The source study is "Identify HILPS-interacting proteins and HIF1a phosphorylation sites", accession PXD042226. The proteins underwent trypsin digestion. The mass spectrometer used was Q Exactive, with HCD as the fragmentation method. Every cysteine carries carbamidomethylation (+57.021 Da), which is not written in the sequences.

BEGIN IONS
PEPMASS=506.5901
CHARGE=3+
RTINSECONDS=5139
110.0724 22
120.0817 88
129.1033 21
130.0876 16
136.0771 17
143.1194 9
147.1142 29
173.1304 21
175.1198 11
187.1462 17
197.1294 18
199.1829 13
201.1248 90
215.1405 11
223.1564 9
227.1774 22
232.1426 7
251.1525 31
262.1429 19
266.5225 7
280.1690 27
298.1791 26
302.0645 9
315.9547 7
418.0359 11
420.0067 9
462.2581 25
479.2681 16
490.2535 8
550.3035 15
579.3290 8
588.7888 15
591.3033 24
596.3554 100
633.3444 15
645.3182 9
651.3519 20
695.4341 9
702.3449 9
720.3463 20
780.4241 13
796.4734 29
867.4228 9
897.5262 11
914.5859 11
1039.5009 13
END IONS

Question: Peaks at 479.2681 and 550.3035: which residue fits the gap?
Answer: That is a gap of 71.0354, so it matches alanine (A) (residue mass 71.0371).

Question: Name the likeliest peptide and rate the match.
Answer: DILHATFEESLDK - almost certain

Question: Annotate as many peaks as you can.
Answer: a2 = 201.1248; immonium F = 120.0817; int LH = 251.1525; y1 = 147.1142; y4 = 462.2581; y5 = 591.3033; int IL = 227.1774; immonium H = 110.0724; y1-H2O = 129.1033; y6 = 720.3463; b6 = 651.3519; y2 = 262.1429; y1-NH3 = 130.0876; b4 = 479.2681; y10++ = 588.7888; b6-H2O = 633.3444; b5 = 550.3035; int IL-CO = 199.1829; y9 = 1039.5009; b7-H2O = 780.4241; y7 = 867.4228; y6-H2O = 702.3449; int LH-CO = 223.1564; y11++ = 645.3182

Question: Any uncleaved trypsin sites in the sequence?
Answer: None.

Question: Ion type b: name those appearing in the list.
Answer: b4, b5 and b6.

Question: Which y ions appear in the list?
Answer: y1, y2, y4, y5, y6, y7, y9, y10 and y11.